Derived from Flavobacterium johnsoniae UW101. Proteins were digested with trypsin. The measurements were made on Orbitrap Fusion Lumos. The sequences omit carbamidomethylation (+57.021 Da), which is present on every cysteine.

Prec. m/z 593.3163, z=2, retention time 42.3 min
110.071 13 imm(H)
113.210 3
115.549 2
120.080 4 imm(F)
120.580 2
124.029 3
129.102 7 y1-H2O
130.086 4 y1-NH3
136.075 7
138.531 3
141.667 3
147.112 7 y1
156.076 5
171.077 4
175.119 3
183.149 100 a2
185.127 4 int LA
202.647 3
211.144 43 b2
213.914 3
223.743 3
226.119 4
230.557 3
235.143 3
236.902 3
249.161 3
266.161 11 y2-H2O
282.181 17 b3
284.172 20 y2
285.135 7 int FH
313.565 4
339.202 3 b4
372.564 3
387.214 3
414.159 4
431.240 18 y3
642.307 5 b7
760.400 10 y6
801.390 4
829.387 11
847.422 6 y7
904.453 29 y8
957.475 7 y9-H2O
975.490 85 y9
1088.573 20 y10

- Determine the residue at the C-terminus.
  The residue is lysine (K).

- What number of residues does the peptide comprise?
  11 amino acid residues.

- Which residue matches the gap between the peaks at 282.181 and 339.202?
  gap=57.021; residue=glycine (G); residue mass=57.021

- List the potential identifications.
  PLAGSSEIFHK, near certain

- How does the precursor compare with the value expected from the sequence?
  Calculation gives m/z 593.3168, hence an error of -0.8 ppm.

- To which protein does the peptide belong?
  Nucleotidyl transferase (Fjoh_0349, A5FN27), residues 7 to 17.

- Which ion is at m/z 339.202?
  The identity of the m/z 339.202 peak is b4: the first 4 residues (PLAG), charge 1+.